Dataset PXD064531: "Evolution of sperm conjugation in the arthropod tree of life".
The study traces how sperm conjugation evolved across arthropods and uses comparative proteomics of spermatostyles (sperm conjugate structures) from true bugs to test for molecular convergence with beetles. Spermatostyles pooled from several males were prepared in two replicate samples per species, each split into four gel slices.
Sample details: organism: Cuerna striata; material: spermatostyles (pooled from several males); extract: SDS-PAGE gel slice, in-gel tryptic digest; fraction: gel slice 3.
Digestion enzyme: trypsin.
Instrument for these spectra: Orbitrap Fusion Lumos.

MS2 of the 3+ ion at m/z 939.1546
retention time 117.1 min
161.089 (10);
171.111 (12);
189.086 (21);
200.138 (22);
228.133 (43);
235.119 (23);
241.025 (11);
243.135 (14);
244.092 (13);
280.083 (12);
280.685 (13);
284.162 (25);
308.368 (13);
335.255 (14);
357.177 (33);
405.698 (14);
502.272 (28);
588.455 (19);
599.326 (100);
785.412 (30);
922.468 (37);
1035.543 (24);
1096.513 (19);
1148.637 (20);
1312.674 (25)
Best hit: TSLENLNLEYVDLYLIHWPHAFK
ID confidence: 90%
PTMs: none
Chemical formula: C134H195N31O36
Monoisotopic mass: 2814.4381 Da
Precursor error: +1.4 ppm
Share of listed intensity explained: 75%
Cleavages seen: 7 of 22
Annotated peaks: 599.326 -> y5+, 228.133 -> int. NL, 922.468 -> y7+, 357.177 -> int. LEN, 785.412 -> y6+, 502.272 -> y4+, 284.162 -> b3-H2O+, 1035.543 -> y8+, 235.119 -> int. PH, 200.138 -> int. NL-CO, 189.086 -> b2+, 1148.637 -> y9+, 243.135 -> int. LE, 244.092 -> int. EN, 161.089 -> a2+